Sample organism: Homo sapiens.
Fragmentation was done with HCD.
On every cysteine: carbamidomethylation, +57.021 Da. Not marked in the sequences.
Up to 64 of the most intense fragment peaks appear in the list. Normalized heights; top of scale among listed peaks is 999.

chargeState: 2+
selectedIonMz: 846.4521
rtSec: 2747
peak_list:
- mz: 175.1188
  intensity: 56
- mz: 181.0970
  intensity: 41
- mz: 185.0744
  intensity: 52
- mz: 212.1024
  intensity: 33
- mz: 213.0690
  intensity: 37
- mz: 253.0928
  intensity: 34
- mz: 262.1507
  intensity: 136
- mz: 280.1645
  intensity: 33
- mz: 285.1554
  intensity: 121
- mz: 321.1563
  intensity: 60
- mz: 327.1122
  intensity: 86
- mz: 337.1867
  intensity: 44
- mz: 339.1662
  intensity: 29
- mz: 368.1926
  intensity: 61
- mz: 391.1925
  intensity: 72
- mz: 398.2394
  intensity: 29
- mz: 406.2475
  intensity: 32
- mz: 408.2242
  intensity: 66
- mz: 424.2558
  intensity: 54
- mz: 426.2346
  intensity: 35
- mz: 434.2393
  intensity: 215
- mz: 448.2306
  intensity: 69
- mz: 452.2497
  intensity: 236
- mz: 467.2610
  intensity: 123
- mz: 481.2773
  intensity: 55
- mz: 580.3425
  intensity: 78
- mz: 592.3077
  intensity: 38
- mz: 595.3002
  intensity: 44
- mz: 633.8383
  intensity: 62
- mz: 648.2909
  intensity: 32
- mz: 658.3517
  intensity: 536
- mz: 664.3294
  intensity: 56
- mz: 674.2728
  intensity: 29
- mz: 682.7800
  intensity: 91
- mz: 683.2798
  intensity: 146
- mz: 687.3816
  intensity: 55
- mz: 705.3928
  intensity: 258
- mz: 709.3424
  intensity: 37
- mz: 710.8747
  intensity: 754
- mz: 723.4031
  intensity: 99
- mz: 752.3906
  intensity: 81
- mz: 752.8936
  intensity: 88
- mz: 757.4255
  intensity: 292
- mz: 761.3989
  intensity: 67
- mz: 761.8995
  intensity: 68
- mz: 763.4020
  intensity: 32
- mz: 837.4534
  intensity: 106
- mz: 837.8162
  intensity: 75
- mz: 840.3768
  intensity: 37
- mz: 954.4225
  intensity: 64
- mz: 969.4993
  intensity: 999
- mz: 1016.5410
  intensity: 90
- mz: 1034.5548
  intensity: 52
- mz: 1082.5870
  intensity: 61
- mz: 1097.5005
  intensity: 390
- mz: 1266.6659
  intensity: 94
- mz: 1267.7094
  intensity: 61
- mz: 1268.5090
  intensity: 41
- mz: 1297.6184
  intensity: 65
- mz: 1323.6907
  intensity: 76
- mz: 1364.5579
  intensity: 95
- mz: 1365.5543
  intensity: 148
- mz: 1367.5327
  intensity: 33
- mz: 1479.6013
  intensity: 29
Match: LGTPGPSLPDVPGIESR
Certainty: 0.99
Precursor mass error: +0.4 ppm
Explained intensity: 62%
Bonds covered: 11 of 16
From protein: Reticulon-1 (RTN1, Q16799)
Residues: 143-159
Measured neutral mass: 1690.890 Da
Order not shown by the fragments: L1-G2, P6-S7, P9-D10, P12-I14
What each peak is: 175.12 -> y1, 262.15 -> y2, 339.17 -> internal PGPS, 391.19 -> y3, 398.24 -> a5, 408.22 -> b5-H2O, 426.23 -> b5, 452.25 -> internal PGPSL, 592.31 -> b7-H2O, 633.84 -> y12++, 658.35 -> y6, 705.39 -> b8-H2O, 710.87 -> y14++, 723.40 -> b8, 752.39 -> y15-H2O++, 752.89 -> y15-H2O++ isotope, 757.43 -> y7, 761.40 -> y15++, 761.90 -> y15++ isotope, 837.45 -> parent-H2O++, 969.50 -> y9, 1016.54 -> b11-H2O, 1034.55 -> b11, 1082.59 -> y10, 1266.67 -> y12, 1323.69 -> y13